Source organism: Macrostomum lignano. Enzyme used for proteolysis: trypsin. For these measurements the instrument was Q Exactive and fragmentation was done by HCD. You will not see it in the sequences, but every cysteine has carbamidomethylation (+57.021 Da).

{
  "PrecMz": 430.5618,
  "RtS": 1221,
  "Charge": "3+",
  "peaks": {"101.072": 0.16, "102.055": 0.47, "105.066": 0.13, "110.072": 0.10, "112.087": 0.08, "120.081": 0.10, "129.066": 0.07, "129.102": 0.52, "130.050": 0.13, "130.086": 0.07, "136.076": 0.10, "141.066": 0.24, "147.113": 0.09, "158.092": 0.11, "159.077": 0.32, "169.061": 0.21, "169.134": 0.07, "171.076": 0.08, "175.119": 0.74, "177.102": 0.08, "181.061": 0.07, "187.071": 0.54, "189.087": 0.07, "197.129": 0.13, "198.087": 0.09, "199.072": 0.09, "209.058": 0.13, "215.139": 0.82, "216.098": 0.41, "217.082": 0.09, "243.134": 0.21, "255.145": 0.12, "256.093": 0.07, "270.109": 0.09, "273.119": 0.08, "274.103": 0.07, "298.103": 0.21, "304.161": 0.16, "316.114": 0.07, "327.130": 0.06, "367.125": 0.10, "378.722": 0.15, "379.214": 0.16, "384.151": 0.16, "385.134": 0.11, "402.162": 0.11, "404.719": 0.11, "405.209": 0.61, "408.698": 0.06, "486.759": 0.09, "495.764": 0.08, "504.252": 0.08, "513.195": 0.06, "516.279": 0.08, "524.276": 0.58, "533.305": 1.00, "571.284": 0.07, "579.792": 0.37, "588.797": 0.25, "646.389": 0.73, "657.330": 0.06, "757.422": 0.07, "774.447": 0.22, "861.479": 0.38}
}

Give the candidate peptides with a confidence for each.
IEGESQIKTER
Probability correct: 0.99
Also possible: none

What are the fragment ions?
- immonium Q, 101.072
- immonium E, 102.055
- immonium R-NH3, 112.087
- y1-NH3, 158.092
- EG-CO internal, 159.077
- EG-H2O internal, 169.061
- y1, 175.119
- EG internal, 187.071
- ES-CO internal, 189.087
- SQ-H2O internal, 198.087
- ES-H2O internal, 199.072
- a2, 215.139
- SQ internal, 216.098
- ES internal, 217.082
- b2, 243.134
- GES-H2O internal, 256.093
- GES internal, 274.103
- EGE-H2O internal, 298.103
- y2, 304.161
- EGE internal, 316.114
- y6-H2O(2+), 378.722
- y6-NH3(2+), 379.214
- GESQ internal, 402.162
- y3, 405.209
- y8-H2O(2+), 486.759
- y8(2+), 495.764
- y4-NH3, 516.279
- y9(2+), 524.276
- y4, 533.305
- y10-H2O(2+), 579.792
- y10(2+), 588.797
- y5, 646.389
- y6-NH3, 757.422
- y6, 774.447
- y7, 861.479

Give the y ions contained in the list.
y1, y2, y3, y4, y5, y6, y7, y8, y9 and y10.

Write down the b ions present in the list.
b2.

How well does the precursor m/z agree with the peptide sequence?
The error is +1.0 ppm relative to the theoretical m/z of 430.5614.

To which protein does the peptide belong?
ADF-H domain-containing protein (BOX15_Mlig011396g1, A0A267H519), residues 34 to 44 (shared; other genes: 2).